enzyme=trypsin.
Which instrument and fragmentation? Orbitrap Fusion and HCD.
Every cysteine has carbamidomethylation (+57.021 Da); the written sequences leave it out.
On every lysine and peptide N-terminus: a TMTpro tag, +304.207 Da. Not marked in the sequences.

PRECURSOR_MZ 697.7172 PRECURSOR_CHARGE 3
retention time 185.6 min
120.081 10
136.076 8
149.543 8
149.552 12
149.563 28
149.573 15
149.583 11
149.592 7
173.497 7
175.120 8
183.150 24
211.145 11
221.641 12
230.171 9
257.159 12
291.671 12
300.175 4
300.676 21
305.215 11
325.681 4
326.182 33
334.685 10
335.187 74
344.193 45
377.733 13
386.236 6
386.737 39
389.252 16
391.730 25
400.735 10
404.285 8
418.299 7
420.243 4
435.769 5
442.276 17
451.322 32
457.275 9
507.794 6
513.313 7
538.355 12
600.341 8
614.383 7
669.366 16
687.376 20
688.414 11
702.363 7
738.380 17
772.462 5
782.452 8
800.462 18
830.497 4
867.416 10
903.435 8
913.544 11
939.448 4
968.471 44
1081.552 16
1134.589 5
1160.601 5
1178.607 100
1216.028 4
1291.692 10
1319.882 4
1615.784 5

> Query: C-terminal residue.
Residue: arginine (R).

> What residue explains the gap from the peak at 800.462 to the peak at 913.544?
Delta = 113.082; match: leucine or isoleucine (L/I) (residue mass 113.084).

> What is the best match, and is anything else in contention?
HASSILPITEFSDITR (prob. 0.99)

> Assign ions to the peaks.
y1 175.120, y3 389.252, y6 738.380, y7 867.416, y8 968.471, y9 1081.552, y10 1178.607, y11 1291.692, b1 442.276, b1++ 221.641, b2 513.313, b2++ 257.159, b3 600.341, b3++ 300.676, b4 687.376, b4++ 344.193, b5 800.462, b5++ 400.735, b6 913.544, b6++ 457.275, y10-H2O 1160.601, b3-H2O++ 291.671, b4-H2O 669.366, b4-H2O++ 335.187, b5-H2O 782.452, b5-H2O++ 391.730, a5 772.462, int LP-CO 183.150, int LP 211.145, F immonium 120.081, whole tag 305.215